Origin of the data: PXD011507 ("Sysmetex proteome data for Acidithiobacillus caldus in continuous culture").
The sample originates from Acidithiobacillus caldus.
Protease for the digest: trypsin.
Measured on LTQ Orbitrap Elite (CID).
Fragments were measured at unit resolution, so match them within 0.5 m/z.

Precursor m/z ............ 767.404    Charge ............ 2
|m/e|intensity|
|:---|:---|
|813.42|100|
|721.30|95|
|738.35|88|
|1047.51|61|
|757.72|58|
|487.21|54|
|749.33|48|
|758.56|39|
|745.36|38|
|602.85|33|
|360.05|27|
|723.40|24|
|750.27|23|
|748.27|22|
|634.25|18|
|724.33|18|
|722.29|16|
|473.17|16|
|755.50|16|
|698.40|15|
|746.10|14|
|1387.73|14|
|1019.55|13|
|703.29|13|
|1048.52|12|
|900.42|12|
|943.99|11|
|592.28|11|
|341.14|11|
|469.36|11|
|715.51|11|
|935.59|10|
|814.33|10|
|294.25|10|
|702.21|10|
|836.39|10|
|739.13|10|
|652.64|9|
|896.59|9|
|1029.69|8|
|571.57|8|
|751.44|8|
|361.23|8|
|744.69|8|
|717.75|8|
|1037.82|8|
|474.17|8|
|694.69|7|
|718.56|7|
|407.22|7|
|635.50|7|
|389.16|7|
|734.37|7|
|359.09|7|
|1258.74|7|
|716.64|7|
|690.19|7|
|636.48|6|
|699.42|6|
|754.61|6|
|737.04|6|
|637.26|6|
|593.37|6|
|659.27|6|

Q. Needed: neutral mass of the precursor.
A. In daltons, 1532.793, from (m/z − 1.00728) × 2.

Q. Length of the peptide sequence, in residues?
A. It has 14 residues.

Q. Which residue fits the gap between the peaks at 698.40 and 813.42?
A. The residue matching the gap of 115.02 is aspartate (D), residue mass 115.03.

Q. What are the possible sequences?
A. TIDRIVDSFPGGEK [very high, 99%]

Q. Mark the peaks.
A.
mz,ion
813.42,b7
721.30,y7
1047.51,b9
487.21,y5
602.85,y11++
634.25,y6
722.29,y7 isotope
698.40,b6
1387.73,b13
1019.55,a9
703.29,y7-H2O
1048.52,y10
900.42,b8
469.36,b4-NH3 or y5-H2O
814.33,b7 isotope
836.39,y8
407.22,b7++
1258.74,b12
699.42,b6 isotope